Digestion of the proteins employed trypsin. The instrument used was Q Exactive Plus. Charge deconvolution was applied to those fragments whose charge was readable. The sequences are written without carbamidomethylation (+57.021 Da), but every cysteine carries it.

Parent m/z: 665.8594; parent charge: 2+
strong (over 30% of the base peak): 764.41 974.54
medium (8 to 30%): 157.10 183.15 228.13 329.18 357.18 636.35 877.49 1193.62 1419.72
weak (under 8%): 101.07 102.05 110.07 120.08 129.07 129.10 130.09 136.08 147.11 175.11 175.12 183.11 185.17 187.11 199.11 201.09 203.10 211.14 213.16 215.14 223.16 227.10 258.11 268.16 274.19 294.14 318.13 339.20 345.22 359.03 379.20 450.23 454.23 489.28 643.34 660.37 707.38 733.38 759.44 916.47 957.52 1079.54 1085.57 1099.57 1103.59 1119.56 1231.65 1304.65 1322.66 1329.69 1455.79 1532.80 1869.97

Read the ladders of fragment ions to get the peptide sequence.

The 2+ precursor at m/z 665.8594 corresponds to a neutral mass of 1329.704 Da.

y series | from C-terminus | start H2O + H+ (19.018):
y1 175.12: +156.10 = R
y2 274.19: +99.07 = V
y4 489.28: +215.09 = a gap, perhaps N + T, or Q + S
y5 636.35: +147.07 = F
y6 707.38: +71.03 = A
y7 764.41: +57.03 = G
y8 877.49: +113.08 = L/I
y9 974.54: +97.05 = P
y10 1103.59: +129.05 = E
y ion 1231.65: +128.06 = a gap, perhaps Q, or A + G
Last y -> MH+ (whole peptide): 99.06 = V

b-ion ladder, read starting at the N-terminus, from a single proton (1.007):
b ion 157.10: +156.09 = a gap, perhaps R, or G + V
b ion 228.13: +71.03 = A
b ion 357.18: +129.05 = E
b ion 454.23: +97.05 = P

Between the cleavages of b 157.10 and y 1231.65, by the precursor mass: 57.03 = G

These singly charged ions give only part of the sequence: VGAEPLGAF(215.09 Da)VR. Any L could be I.

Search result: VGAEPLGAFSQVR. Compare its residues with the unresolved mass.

The gap of 215.09 is SQ, calculated 215.091.
Its calculated mass is 1329.704 Da, and the precursor gives 1329.704.

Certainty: confident, 99%
Peak annotations:
- Imm-Q, 101.07
- Imm-E, 102.05
- Imm-F, 120.08
- GA internal, 129.07
- a2, 129.10
- b2, 157.10
- y1, 175.12
- PL-28 internal, 183.15
- EP-28 internal, 199.11
- AE internal, 201.09
- PL internal, 211.14
- EP internal, 227.10
- b3, 228.13
- GAE internal, 258.11
- PLG internal, 268.16
- y2, 274.19
- a4, 329.18
- PLGA internal, 339.20
- b4, 357.18
- b5, 454.23
- y4, 489.28
- y5, 636.35
- y6, 707.38
- y7, 764.41
- y8, 877.49
- y9-17, 957.52
- y9, 974.54
- y10-18, 1085.57
- y10, 1103.59
- y12, 1231.65